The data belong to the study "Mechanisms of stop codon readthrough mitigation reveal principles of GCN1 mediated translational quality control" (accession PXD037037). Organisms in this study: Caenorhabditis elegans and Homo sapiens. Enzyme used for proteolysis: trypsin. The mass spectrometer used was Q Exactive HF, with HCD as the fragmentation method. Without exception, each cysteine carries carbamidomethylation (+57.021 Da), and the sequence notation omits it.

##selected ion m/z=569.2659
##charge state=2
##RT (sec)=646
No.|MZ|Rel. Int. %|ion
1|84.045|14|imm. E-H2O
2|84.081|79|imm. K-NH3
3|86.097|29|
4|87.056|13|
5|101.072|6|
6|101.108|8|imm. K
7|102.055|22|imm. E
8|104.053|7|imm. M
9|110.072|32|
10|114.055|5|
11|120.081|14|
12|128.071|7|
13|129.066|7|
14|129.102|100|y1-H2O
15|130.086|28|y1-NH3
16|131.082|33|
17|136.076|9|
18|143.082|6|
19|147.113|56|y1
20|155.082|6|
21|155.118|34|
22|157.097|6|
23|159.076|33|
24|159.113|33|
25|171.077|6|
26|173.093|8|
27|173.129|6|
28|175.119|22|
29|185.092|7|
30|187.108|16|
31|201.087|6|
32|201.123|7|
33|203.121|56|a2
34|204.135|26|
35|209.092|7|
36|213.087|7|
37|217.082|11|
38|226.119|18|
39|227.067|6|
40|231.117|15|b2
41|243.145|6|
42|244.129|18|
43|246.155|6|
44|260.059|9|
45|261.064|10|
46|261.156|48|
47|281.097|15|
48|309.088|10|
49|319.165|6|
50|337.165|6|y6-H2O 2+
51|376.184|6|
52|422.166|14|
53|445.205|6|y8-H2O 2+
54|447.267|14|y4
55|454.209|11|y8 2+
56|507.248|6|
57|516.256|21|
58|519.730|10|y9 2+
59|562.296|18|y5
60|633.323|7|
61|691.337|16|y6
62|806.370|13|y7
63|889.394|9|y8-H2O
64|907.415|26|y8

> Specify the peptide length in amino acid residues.
10 residues in total.

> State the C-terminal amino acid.
K (lysine).

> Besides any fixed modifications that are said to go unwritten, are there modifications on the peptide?
Yes. Present: deamidation on N6.

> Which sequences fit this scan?
#1 VMTDEN(deam)GRSK (prob. 0.99)

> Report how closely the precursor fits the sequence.
Theoretical m/z = 569.2639, thus error = +3.6 ppm.

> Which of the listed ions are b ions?
b2.

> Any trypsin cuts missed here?
Yes: after R8 (1 in all).